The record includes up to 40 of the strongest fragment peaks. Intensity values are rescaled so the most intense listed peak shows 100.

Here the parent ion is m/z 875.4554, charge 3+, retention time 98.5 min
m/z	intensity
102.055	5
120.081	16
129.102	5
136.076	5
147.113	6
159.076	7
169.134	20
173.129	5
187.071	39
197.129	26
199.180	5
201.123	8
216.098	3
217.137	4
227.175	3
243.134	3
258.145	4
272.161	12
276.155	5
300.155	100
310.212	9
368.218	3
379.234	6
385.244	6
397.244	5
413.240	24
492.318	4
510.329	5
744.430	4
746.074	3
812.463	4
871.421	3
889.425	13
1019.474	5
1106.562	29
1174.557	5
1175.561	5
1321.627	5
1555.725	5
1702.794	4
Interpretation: GEILPVISLFSFFGVEPEGSKDEK
Confidence: strong
Mods: none
Chemical formula: C122H186N26O38
Calculated mass: 2623.3421 Da
Organism: Bacillus subtilis
Precursor neutral mass: 2623.344 Da
Explained peaks: 102.055 [immonium E] | 120.081 [immonium F] | 129.102 [y1-H2O] | 147.113 [y1] | 159.076 [a2] | 169.134 [int(PV-CO)] | 173.129 [int(IS-CO)] | 187.071 [b2] | 197.129 [int(PV)] | 199.180 [int(IL-CO)] | 201.123 [int(IS)] | 227.175 [int(IL)] | 243.134 [int(EI)] | 258.145 [y2-H2O] | 272.161 [a3] | 276.155 [y2] | 300.155 [b3] | 310.212 [int(LPV)] | 385.244 [a4] | 397.244 [int(PVIS)] | 413.240 [b4] | 510.329 [int(PVISL)] | 871.421 [y8-H2O] | 889.425 [y8] | 1106.562 [y20^2] | 1174.557 [y11] | 1175.561 [y11 13C] | 1321.627 [y12] | 1555.725 [y14] | 1702.794 [y15]

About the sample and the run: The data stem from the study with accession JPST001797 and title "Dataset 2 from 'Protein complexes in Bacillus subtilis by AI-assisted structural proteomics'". Derived from Bacillus subtilis subsp. subtilis str. 168. Whole-cell crosslinking mass spectrometry maps protein-protein interactions in Bacillus subtilis. Cells were crosslinked in suspension with the cleavable crosslinker DSSO, lysed, and this dataset covers the cell debris (insoluble) proteome, digested, enriched and fractionated by strong cation exchange and peptide size exclusion chromatography. Interactions were used to validate AlphaFold-Multimer structural models. Sample conditions: strain: 168; material: cell debris (insoluble fraction); treatment: in-cell crosslinking with DSSO; fraction: SCX 7, SEC 7. The proteins were cleaved with trypsin. Acquisition instrument: Q Exactive HF.